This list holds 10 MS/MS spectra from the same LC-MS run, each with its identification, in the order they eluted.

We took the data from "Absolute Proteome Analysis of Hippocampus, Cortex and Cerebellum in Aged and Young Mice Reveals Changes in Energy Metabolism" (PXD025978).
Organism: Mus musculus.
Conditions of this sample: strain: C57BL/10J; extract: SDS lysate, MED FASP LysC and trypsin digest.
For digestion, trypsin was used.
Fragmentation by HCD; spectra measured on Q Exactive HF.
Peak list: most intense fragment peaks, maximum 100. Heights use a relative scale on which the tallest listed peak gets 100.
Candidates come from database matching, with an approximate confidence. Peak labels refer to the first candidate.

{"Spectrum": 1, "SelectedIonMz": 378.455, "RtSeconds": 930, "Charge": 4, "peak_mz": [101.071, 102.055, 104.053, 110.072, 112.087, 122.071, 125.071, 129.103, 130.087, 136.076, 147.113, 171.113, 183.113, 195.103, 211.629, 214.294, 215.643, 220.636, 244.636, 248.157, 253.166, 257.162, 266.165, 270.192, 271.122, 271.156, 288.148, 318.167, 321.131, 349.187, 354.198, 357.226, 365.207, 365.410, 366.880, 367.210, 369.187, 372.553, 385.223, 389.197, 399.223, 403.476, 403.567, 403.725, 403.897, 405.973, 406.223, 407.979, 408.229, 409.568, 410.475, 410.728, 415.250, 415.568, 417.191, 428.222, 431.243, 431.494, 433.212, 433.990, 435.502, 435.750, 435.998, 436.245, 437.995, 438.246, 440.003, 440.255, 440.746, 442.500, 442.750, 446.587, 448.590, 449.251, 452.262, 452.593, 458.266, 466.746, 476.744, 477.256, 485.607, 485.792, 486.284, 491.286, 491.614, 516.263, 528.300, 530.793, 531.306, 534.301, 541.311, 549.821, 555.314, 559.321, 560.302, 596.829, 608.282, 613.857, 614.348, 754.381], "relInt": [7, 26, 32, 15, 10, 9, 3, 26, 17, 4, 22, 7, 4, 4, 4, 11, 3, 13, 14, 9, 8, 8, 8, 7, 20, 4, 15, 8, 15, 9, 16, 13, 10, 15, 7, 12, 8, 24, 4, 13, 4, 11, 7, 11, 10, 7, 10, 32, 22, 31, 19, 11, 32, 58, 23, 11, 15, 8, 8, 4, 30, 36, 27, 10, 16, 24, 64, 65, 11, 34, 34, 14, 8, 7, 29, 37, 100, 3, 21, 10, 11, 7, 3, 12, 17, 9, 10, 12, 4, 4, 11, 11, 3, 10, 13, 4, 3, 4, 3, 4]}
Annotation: 147.113: y1+, 248.157: y2+, 560.302: y6+, 349.187: y7++, 754.381: y8+, 428.222: y9++, 476.744: y10++, 318.167: y10+++, 270.192: b2+, 458.266: b4+, 559.321: b5+, 129.103: y1-H2O+, 130.087: y1-NH3+, 369.187: y8-NH3++, 253.166: b2-NH3+, 440.255: b4-H2O+, 220.636: b4-H2O++, 541.311: b5-H2O+, 271.156: b5-H2O++, 110.072: Imm-H, 112.087: Imm-R-NH3
Sequences that fit:
- IRTSTPTGHGASPTK [99%]
Cleavages seen: 9 of 14
Taxon: Mus musculus

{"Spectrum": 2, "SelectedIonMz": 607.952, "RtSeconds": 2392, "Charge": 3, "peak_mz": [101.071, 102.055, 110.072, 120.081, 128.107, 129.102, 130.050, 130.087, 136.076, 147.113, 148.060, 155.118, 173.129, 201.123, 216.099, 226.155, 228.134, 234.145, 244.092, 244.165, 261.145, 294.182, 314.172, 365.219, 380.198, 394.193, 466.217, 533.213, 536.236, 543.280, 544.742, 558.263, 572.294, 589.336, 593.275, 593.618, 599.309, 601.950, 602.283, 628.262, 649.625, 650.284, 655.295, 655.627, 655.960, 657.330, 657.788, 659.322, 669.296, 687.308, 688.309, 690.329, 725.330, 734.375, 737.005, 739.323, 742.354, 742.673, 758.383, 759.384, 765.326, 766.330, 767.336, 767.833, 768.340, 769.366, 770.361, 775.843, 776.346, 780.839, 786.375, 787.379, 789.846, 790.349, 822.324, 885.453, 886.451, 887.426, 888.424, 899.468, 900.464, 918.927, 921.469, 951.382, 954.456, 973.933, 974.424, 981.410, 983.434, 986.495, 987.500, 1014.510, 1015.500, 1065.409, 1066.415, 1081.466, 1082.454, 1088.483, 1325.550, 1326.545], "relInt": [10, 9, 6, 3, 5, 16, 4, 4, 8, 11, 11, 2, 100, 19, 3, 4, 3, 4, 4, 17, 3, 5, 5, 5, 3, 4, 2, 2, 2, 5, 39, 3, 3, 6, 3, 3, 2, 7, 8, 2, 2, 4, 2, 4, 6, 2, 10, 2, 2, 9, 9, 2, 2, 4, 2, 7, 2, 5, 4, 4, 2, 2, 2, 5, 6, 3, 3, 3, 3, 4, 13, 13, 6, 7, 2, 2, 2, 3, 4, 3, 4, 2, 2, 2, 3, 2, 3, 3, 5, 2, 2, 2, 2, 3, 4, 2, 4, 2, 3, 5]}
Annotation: 147.113: y1+, 244.165: y2+, 734.375: y6+, 787.379: b6+, 394.193: b6++, 1088.483: b8+, 544.742: b8++, 593.275: b9++, 657.788: b10++, 739.323: b11++, 789.846: b12++, 129.102: y1-H2O+, 130.087: y1-NH3+, 226.155: y2-H2O+, 769.366: b6-H2O+, 536.236: b8-NH3++, 780.839: b12-H2O++, 601.950: prec-H2O+++, 602.283: prec-NH3+++, 102.055: Imm-E, 136.076: Imm-Y, 790.349: b12++ isotope
Sequences that fit:
- RSREEEWDPEYTPK [99%]
Cleavages seen: 7 of 13
Taxon: Mus musculus

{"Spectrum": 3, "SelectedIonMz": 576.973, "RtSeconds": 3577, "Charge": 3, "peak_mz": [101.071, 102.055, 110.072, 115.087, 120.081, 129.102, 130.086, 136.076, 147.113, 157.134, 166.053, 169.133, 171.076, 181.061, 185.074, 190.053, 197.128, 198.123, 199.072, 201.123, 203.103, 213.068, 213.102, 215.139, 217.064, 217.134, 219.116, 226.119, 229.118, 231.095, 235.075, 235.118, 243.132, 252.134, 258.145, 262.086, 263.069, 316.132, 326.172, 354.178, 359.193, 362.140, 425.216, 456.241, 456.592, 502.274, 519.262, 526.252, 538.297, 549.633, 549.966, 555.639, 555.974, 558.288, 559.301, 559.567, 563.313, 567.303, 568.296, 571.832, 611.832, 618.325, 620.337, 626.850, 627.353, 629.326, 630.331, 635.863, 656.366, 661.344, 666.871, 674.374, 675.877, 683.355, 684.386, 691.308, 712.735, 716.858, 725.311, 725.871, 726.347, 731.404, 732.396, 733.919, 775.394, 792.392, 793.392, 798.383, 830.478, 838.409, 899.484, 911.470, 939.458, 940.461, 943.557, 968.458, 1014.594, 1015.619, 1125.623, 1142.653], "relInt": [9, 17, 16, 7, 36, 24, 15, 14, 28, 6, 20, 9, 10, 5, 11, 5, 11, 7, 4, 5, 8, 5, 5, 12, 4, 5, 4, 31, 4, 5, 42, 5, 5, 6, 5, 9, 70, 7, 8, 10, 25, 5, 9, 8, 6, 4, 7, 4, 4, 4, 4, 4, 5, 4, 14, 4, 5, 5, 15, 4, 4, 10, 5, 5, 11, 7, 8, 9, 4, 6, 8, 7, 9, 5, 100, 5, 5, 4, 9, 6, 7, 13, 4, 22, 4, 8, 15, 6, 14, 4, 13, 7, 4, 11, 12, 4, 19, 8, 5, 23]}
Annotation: 147.113: y1+, 830.478: y6+, 943.557: y7+, 1014.594: y8+, 1142.653: y9+, 571.832: y9++, 635.863: y10++, 229.118: b2+, 129.102: y1-H2O+, 130.086: y1-NH3+, 258.145: y2-NH3+, 1125.623: y9-NH3+, 563.313: y9-NH3++, 626.850: y10-H2O++, 627.353: y10-NH3++, 201.123: a2+, 101.071: Imm-Q, 102.055: Imm-E
Sequences that fit:
- DLETQQALQRDRQK [85%]
- other [15%]
Cleavages seen: 7 of 13

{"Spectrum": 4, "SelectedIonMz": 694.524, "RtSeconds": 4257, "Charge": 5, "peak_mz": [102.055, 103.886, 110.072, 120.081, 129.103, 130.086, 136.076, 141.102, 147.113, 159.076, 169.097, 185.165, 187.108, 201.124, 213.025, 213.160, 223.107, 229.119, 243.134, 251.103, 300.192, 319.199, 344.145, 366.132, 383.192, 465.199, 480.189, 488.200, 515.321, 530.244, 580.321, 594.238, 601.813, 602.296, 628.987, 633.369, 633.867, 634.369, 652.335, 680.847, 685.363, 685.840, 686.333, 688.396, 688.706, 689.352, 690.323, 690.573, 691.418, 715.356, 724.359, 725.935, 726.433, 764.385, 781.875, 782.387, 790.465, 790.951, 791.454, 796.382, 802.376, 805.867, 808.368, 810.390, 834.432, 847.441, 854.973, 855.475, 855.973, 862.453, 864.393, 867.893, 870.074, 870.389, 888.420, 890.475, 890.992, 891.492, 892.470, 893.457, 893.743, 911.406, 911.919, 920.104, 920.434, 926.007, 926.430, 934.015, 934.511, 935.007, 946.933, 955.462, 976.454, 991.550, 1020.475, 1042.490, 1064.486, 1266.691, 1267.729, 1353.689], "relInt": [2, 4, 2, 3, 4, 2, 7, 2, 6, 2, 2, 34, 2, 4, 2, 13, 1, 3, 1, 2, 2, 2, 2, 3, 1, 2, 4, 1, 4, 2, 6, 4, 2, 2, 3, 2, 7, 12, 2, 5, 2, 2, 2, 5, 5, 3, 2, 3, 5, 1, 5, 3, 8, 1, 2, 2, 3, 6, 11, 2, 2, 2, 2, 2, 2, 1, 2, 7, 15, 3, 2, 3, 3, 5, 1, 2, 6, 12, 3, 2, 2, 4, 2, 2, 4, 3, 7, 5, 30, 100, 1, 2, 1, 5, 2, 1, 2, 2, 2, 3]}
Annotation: 147.113: y1+, 601.813: y10++, 652.335: y11++, 680.847: y12++, 724.359: y13++, 781.875: y14++, 810.390: y15++, 911.406: y17++, 946.933: y18++, 1020.475: y19++, 870.074: y25+++, 893.743: y26+++, 251.103: b2+, 366.132: b3+, 465.199: b4+, 594.238: b5+, 867.893: b17++, 129.103: y1-H2O+, 130.086: y1-NH3+, 715.356: y13-H2O++, 223.107: a2+, 102.055: Imm-E, 110.072: Imm-H, 120.081: Imm-F, 136.076: Imm-Y
Sequences that fit:
- YSDVEVPASVTGHSFASDGDSGTCSPLRHSFQK [90%]
Cleavages seen: 17 of 32
Taxon: Mus musculus

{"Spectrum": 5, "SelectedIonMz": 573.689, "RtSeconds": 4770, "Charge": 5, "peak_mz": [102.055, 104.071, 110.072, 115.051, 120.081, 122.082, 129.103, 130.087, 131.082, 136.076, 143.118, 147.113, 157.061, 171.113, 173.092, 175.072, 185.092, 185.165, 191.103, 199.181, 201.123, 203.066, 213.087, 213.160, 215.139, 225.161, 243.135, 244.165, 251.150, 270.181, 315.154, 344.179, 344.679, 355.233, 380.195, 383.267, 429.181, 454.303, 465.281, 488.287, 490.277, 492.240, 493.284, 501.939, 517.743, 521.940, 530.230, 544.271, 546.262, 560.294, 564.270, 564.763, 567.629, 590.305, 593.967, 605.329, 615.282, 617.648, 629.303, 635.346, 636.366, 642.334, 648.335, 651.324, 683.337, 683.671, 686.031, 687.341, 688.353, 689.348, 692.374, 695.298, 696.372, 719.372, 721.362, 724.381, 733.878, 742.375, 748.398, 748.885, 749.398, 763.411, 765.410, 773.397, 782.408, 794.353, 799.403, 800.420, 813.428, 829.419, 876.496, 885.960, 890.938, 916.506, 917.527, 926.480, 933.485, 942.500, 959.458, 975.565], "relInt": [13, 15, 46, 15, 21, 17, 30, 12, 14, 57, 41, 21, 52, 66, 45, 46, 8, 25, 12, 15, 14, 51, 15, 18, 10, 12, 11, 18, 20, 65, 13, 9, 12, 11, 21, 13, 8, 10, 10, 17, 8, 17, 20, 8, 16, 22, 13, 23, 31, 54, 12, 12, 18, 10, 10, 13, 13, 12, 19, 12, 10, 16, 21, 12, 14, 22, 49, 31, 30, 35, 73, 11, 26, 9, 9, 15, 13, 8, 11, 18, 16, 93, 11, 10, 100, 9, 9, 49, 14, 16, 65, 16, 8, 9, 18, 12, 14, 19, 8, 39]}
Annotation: 492.240: y4+, 629.303: y5+, 315.154: y5++, 742.375: y6+, 829.419: y7+, 593.967: y15+++, 617.648: y16+++, 651.324: y17+++, 689.348: y18+++, 615.282: b5+, 799.403: b7+, 724.381: y6-H2O+, 544.271: y9-H2O++, 102.055: Imm-E, 110.072: Imm-H, 120.081: Imm-F, 136.076: Imm-Y
Sequences that fit:
- KEPMEALNTAQGARDFIYSLHSTER [90%]
Cleavages seen: 9 of 24
Taxon: Mus musculus

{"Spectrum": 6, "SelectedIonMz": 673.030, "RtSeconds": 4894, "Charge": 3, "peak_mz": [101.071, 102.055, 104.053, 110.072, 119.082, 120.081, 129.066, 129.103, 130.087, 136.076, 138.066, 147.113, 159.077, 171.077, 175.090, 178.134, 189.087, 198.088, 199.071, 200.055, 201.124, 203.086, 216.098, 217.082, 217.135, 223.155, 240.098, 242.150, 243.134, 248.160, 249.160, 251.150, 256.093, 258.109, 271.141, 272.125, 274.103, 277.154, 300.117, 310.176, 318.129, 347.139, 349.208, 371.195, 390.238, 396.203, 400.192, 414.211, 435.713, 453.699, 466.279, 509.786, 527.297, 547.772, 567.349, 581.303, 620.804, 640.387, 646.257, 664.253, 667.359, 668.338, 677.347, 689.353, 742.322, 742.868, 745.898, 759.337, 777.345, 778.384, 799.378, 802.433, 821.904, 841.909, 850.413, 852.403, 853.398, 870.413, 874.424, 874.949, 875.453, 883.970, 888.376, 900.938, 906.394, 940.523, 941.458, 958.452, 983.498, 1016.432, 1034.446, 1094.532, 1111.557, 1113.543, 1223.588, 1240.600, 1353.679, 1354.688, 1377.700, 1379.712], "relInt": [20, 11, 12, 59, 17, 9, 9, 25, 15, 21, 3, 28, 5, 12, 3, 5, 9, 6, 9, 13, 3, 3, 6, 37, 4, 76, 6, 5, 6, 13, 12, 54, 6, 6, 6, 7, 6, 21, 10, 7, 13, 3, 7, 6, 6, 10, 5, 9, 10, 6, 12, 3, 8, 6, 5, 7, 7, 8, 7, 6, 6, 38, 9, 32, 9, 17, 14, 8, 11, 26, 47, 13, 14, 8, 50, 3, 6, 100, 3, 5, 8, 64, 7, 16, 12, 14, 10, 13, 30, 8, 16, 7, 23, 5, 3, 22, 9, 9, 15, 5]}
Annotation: 147.113: y1+, 248.160: y2+, 349.208: y3+, 1377.700: y13+, 689.353: y13++, 745.898: y14++, 802.433: y15++, 883.970: y16++, 940.523: y17++, 251.150: b2+, 414.211: b3+, 527.297: b4+, 640.387: b5+, 778.384: b14++, 129.103: y1-H2O+, 130.087: y1-NH3+, 874.949: y16-H2O++, 875.453: y16-NH3++, 396.203: b3-H2O+, 223.155: a2+, 667.359: prec-NH3+++, 390.238: int(IYL), 104.053: Imm-M, 110.072: Imm-H, 136.076: Imm-Y
Sequences that fit:
- HIYLLPSGRINMCGLTTK [99%]
Cleavages seen: 9 of 17
Taxon: Mus musculus

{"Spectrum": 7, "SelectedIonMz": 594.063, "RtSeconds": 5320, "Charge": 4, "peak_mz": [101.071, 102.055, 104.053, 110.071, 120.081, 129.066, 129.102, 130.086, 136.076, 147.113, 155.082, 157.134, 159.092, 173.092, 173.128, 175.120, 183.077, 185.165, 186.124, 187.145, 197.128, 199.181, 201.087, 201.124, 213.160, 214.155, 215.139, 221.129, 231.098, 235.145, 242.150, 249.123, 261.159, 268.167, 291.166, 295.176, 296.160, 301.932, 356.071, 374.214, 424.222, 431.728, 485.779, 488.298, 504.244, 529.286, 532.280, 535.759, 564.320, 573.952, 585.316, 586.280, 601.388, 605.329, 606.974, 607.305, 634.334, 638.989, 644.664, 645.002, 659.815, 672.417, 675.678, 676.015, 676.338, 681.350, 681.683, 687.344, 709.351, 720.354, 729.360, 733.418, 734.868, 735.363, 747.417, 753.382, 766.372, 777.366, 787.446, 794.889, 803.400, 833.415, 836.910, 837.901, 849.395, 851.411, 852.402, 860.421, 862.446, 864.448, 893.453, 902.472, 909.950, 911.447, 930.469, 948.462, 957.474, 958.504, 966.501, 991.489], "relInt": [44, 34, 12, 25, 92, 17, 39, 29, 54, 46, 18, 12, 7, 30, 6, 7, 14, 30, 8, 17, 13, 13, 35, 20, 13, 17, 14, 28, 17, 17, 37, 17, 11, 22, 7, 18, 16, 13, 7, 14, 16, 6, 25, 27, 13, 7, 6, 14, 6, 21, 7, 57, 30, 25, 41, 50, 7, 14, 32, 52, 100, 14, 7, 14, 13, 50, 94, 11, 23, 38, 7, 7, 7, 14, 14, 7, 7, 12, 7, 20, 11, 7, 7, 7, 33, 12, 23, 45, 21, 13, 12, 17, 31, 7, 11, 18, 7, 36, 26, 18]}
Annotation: 147.113: y1+, 634.334: y5+, 747.417: y6+, 374.214: y6++, 862.446: y7+, 431.728: y7++, 991.489: y8+, 803.400: y13++, 860.421: y14++, 573.952: y14+++, 909.950: y15++, 606.974: y15+++, 966.501: y16++, 644.664: y16+++, 687.344: y17+++, 201.087: b2+, 129.102: y1-H2O+, 130.086: y1-NH3+, 794.889: y13-NH3++, 851.411: y14-H2O++, 183.077: b2-H2O+, 296.160: b3-H2O+, 424.222: b4-H2O+, 102.055: a1+, 173.092: a2+, 101.071: Imm-Q, 607.305: y15+++ isotope, 645.002: y16+++ isotope
Sequences that fit:
- EAIQLVNTREEVEDLCRLDK [90%]
Cleavages seen: 11 of 19
Taxon: Mus musculus

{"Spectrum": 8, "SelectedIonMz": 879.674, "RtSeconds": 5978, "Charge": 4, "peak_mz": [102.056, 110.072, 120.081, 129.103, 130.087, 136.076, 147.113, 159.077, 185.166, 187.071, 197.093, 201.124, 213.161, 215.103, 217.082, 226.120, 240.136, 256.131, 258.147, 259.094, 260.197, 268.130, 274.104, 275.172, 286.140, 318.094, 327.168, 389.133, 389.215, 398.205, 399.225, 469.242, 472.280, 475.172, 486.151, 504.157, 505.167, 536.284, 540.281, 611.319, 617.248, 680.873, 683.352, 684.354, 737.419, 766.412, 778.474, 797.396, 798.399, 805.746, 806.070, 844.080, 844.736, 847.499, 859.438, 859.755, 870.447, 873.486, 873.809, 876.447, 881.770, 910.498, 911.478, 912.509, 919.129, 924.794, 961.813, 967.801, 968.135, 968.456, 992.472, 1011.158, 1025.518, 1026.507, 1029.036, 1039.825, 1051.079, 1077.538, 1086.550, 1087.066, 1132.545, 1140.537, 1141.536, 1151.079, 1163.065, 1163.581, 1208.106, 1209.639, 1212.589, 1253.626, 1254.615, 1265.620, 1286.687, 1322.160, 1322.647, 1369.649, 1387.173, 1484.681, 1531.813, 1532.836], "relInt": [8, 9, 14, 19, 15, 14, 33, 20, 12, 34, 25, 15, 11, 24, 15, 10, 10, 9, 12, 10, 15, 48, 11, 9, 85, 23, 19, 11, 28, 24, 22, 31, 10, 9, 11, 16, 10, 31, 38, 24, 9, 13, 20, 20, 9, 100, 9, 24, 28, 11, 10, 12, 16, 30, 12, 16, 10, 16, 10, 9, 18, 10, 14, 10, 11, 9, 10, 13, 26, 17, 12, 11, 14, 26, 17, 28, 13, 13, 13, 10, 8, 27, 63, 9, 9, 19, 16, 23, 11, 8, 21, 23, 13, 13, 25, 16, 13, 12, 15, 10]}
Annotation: 147.113: y1+, 260.197: y2+, 1029.036: y17++, 1086.550: y18++, 1151.079: y19++, 1208.106: y20++, 805.746: y20+++, 1265.620: y21++, 844.080: y21+++, 1322.160: y22++, 881.770: y22+++, 924.794: y23+++, 967.801: y24+++, 1039.825: y26+++, 215.103: b2+, 286.140: b3+, 399.225: b4+, 129.103: y1-H2O+, 130.087: y1-NH3+, 1286.687: y11-NH3+, 1077.538: y18-H2O++, 197.093: b2-H2O+, 268.130: b3-H2O+, 968.456: b9-H2O+, 258.147: a3+, 475.172: int(SEEE), 102.056: Imm-E, 136.076: Imm-Y, 968.135: y24+++ isotope
Sequences that fit:
- [+42.0106]-ATALSEEELDNEDYYSLLNVRREASSEELK [90%]
Cleavages seen: 13 of 29
Taxon: Mus musculus
Probable co-eluting peptide: DASDDLDDLNFFNQK/2 at m/z 878.89, with 187.071: b2+, 274.104: b3+, 275.172: y2+, 389.133: b4+, 389.215: y3+, 504.157: b5+, 536.284: y4+, 617.248: b6+, 683.352: y5+, 797.396: y6+, 1140.537: y9+, 1253.626: y10+

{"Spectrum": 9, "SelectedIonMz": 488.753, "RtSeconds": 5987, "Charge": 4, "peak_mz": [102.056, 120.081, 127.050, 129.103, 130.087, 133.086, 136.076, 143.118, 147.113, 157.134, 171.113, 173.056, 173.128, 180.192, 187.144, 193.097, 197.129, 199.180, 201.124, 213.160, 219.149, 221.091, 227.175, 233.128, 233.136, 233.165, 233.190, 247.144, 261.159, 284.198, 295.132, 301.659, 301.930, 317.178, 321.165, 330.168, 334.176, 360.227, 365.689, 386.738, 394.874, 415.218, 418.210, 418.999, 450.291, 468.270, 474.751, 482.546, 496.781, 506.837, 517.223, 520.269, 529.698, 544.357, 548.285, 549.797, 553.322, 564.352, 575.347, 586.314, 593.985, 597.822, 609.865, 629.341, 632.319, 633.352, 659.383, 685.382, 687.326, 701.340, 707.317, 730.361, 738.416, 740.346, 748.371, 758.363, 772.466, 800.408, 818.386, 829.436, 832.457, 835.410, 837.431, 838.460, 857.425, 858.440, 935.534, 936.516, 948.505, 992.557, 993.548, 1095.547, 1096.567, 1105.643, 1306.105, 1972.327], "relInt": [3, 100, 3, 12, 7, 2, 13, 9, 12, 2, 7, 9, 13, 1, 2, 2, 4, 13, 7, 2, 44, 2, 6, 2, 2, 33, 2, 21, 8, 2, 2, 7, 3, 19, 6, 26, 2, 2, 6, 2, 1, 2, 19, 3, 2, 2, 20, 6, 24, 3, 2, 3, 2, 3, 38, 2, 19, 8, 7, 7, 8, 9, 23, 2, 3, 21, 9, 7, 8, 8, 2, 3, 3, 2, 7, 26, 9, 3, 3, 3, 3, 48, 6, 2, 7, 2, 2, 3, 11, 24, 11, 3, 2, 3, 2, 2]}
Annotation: 147.113: y1+, 520.269: y4+, 633.352: y5+, 317.178: y5++, 748.371: y6+, 835.410: y7+, 418.210: y7++, 948.505: y8+, 474.751: y8++, 1095.547: y9+, 548.285: y9++, 597.822: y10++, 593.985: y16+++, 632.319: y17+++, 173.056: b2+, 517.223: b5+, 687.326: b7+, 758.363: b8+, 857.425: b9+, 129.103: y1-H2O+, 130.087: y1-NH3+, 730.361: y6-H2O+, 365.689: y6-H2O++, 818.386: y7-NH3+, 740.346: b8-H2O+, 829.436: a9+, 143.118: int(GL-CO), 171.113: int(GL), 173.128: int(IS-CO), 201.124: int(IS), 233.165: int(FI-CO), 261.159: int(FI), 284.198: int(LAV), 120.081: Imm-F
Sequences that fit:
- GDGMRGLAVFISDIRNCK [99%]
Cleavages seen: 12 of 17
Probable co-eluting peptide: FVLLGYLDQLRK/3 at m/z 488.96, with 247.144: b2+, 360.227: b3+, 544.357: y4+, 659.383: y5+, 772.466: y6+, 935.534: y7+, 992.557: y8+, 1105.643: y9+

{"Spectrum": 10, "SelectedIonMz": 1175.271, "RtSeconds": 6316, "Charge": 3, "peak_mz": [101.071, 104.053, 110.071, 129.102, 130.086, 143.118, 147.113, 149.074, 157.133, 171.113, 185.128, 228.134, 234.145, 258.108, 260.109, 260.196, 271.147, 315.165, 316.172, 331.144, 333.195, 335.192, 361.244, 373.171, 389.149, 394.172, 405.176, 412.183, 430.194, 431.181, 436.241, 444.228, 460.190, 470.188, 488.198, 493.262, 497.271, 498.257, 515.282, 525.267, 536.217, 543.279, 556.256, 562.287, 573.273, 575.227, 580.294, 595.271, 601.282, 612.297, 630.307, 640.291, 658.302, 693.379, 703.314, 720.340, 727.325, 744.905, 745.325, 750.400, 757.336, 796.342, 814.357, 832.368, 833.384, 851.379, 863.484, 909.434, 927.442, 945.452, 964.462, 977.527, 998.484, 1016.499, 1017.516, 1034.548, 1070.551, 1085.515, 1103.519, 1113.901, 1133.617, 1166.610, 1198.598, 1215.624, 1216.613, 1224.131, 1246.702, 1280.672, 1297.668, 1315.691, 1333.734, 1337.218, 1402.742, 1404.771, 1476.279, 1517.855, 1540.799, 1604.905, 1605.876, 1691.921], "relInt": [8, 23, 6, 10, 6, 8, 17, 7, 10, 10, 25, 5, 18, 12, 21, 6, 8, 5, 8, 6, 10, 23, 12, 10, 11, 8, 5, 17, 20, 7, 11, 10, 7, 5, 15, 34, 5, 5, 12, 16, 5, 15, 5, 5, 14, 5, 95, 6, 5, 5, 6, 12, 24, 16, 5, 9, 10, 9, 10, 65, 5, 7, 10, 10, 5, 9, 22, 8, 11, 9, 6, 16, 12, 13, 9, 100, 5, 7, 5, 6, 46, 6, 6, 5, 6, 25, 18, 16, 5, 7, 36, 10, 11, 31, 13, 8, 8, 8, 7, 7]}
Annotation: 147.113: y1+, 260.196: y2+, 361.244: y3+, 744.905: y13++, 1224.131: y22++, 1280.672: y23++, 1337.218: y24++, 1402.742: y25++, 1476.279: y26++, 1540.799: y27++, 1113.901: y29+++, 185.128: b2+, 316.172: b3+, 444.228: b4+, 573.273: b5+, 720.340: b6+, 851.379: b7+, 964.462: b8+, 129.102: y1-H2O+, 130.086: y1-NH3+, 436.241: y7-H2O++, 1166.610: y21-H2O++, 1215.624: y22-NH3++, 703.314: b6-NH3+, 833.384: b7-H2O+, 157.133: a2+, 228.134: int(VGA), 258.108: int(GAE), 331.144: int(AMQ), 389.149: int(MQE), 405.176: int(QEF), 460.190: int(AMQE), 536.217: int(MQEF), 101.071: Imm-Q, 104.053: Imm-M, 110.071: Imm-H
Sequences that fit:
- LAMQEFMILPVGAESFRDAMRLGAEVYHTLK [90%]
Cleavages seen: 12 of 30
Taxon: Mus musculus